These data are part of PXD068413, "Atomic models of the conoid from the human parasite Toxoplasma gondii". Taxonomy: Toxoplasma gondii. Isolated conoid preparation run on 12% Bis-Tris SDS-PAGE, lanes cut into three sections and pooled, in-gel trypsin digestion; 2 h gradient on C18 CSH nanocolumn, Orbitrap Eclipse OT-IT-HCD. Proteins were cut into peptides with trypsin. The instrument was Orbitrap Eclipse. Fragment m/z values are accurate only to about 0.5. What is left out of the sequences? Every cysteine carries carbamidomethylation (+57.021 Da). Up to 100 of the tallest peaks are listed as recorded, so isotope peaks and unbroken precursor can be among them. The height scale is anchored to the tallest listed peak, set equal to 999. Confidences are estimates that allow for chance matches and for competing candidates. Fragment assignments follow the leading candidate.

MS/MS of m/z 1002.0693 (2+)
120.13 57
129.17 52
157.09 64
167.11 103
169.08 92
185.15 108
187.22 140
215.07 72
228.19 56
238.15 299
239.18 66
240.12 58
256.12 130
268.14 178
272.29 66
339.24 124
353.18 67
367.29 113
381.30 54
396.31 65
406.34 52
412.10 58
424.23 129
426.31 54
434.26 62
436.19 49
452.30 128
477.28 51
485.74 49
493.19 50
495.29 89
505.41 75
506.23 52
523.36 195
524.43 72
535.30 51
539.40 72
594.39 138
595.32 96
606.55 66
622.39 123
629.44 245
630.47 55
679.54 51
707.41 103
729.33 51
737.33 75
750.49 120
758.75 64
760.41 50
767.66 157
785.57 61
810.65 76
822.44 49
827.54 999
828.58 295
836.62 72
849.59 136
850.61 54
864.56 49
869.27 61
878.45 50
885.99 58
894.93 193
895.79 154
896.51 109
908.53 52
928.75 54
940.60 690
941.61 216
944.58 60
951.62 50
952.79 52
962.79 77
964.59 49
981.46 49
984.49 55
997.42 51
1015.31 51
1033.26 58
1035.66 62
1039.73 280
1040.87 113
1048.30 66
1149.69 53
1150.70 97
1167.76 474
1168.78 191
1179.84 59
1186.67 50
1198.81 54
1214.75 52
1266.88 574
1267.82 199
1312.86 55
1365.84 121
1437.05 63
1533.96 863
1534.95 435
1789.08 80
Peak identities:
629.44	y5
827.54	y7 +PT
940.60	y8 +L
1039.73	y9 +V
1167.76	y10 +Q
1266.88	y11 +V
1365.84	y12 +V
1437.05	y13 +A
1533.96	y14 +P
767.66	y14^2+
1789.08	y17 +PSA
951.62	y18^2+ +L
836.62	b9
964.59	b10 +Q
1149.69	y10-18
1150.70	y10-17
381.30	b4-18
452.30	b5-18
187.22	a2
539.40	a6
630.47	y5 13C
828.58	y7 13C
941.61	y8 13C
1040.87	y9 13C
1168.78	y10 13C
1267.82	y11 13C
1534.95	y14 13C
Suggested sequence: TLPSAPAVVQVLPTPQTQR
Est. probability: 99%
Modified residues: none
Calculated monoisotopic mass: 2002.1211 Da
Precursor error: +1.5 ppm
Intensity explained: 54%
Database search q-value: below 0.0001
From protein: Uncharacterized protein (TGME49_239400, A0A125YXW8)
Position in protein: 300-318
Protein's organism: Toxoplasma gondii
Measured neutral mass: 2002.124 Da
Residues whose order the peaks leave open: P3-A5, P13-T14, P15-R19